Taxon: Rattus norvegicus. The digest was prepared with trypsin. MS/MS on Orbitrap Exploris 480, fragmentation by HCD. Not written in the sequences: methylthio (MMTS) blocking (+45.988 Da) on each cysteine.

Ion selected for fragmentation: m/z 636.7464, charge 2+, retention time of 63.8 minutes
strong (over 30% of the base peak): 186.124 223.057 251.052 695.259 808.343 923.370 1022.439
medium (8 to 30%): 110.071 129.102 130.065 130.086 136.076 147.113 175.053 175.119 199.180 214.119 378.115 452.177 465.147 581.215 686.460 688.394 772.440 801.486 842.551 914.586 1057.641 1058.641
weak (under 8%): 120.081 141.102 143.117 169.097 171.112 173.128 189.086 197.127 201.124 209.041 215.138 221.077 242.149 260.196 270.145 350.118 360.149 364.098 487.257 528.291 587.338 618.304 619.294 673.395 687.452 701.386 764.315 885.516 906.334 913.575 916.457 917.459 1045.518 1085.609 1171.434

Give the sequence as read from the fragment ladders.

Converting the precursor at m/z 636.7464 (2+) to neutral mass gives 1271.478 Da.

y fragments, read from the C-terminus, starting with one water and one proton (19.018):
y1 175.119: +156.101 = R
y3 452.177: +277.058 = a gap consistent with C(+45.99) + Q
y4 581.215: +129.038 = E
y5 695.259: +114.044 = N
y6 808.343: +113.084 = L/I
y7 923.370: +115.027 = D
y8 1022.439: +99.069 = V
y9 1171.434: +148.995 = C(+45.99)
What is left from the last y ion to MH+: 101.05 = T

The b series goes from the N-terminus, and its starting value is a proton (1.007):
b2 251.052: +250.045 = a gap consistent with C(+45.99) + T
b3 350.118: +99.066 = V
b4 465.147: +115.029 = D

Together the steps give TCVDLNE[gap 277.058]R, with each open stretch written as its mass. Leu and Ile weigh the same, so both are written L.

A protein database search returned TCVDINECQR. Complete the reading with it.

The gap of 277.058 is C[Methylthio]Q, calculated 277.055.
The peptide's calculated mass is 1271.477 Da.

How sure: confident, 99%
Peak annotations: 175.119: y1, 223.057: a2, 251.052: b2, 350.118: b3, 364.098: int. CVD, 452.177: y3, 465.147: b4, 581.215: y4, 695.259: y5, 808.343: y6, 923.370: y7, 1022.439: y8, 1171.434: y9